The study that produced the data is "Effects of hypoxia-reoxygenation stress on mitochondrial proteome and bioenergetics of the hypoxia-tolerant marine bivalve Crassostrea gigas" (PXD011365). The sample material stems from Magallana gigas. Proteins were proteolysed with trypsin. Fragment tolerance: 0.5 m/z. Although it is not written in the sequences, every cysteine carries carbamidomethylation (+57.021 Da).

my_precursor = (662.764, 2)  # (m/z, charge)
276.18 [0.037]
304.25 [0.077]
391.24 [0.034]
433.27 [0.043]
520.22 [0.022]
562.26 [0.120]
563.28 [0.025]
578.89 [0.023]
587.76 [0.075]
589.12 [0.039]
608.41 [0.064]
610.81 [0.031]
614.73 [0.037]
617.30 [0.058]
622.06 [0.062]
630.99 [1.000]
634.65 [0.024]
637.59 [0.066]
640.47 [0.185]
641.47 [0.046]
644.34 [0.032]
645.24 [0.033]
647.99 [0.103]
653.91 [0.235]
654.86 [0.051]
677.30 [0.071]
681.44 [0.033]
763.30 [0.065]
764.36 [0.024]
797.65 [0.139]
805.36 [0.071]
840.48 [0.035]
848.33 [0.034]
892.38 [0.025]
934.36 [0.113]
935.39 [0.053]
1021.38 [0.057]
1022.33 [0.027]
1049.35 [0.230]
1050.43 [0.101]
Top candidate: M[Oxidation]KDEQDEEER
Estimated probability: 90%
Modifications: oxidation on M1
Chemical formula: C50H81N15O25S
Calculated monoisotopic mass: 1323.5249 Da
Matched intensity: 40%
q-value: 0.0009
Residues the ladder does not order: M1-K2, E9-R10
Labelled peaks:
276.18 [0.037] "b2"
304.25 [0.077] "y2"
391.24 [0.034] "b3"
433.27 [0.043] "y3"
520.22 [0.022] "b4"
562.26 [0.120] "y4"
563.28 [0.025] "y4+i"
578.89 [0.023] "none"
587.76 [0.075] "none"
589.12 [0.039] "none"
608.41 [0.064] "none"
610.81 [0.031] "none"
614.73 [0.037] "none"
617.30 [0.058] "none"
622.06 [0.062] "none"
630.99 [1.000] "none"
634.65 [0.024] "none"
637.59 [0.066] "none"
640.47 [0.185] "none"
641.47 [0.046] "none"
644.34 [0.032] "none"
645.24 [0.033] "none"
647.99 [0.103] "none"
653.91 [0.235] "precursor-H2O(2+)"
654.86 [0.051] "none"
677.30 [0.071] "y5"
681.44 [0.033] "none"
763.30 [0.065] "b6"
764.36 [0.024] "b6+i"
797.65 [0.139] "none"
805.36 [0.071] "y6"
840.48 [0.035] "none"
848.33 [0.034] "none"
892.38 [0.025] "b7"
934.36 [0.113] "y7"
935.39 [0.053] "y7+i"
1021.38 [0.057] "b8"
1022.33 [0.027] "b8+i"
1049.35 [0.230] "y8"
1050.43 [0.101] "y8+i"